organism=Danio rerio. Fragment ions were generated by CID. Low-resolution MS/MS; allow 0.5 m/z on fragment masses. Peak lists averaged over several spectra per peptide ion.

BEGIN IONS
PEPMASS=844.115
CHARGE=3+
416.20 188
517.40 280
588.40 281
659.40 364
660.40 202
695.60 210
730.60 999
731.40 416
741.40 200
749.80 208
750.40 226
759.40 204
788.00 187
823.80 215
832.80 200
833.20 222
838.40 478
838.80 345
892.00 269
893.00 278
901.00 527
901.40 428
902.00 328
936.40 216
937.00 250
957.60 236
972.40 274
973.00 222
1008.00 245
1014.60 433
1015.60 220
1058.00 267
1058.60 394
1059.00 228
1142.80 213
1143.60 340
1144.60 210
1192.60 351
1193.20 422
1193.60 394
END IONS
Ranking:
1. TKEQASQLGGAVMSGAGNIAAATGLVK [fairly high, 90%]
Bonds covered: 8 of 26
Annotation:
mz,ion
416.20,y(4)
517.40,y(5)
588.40,y(6)
659.40,y(7)
660.40,y(7) M+1
730.60,y(16)^2 or y(8)
838.40,precursor-H2O^3
892.00,b(19)-H2O^2
901.00,b(19)^2
936.40,b(20)^2
957.60,y(10)
1008.00,b(22)^2
1014.60,y(11)
1015.60,y(11) M+1
1058.00,b(23)^2
1192.60,b(26)^2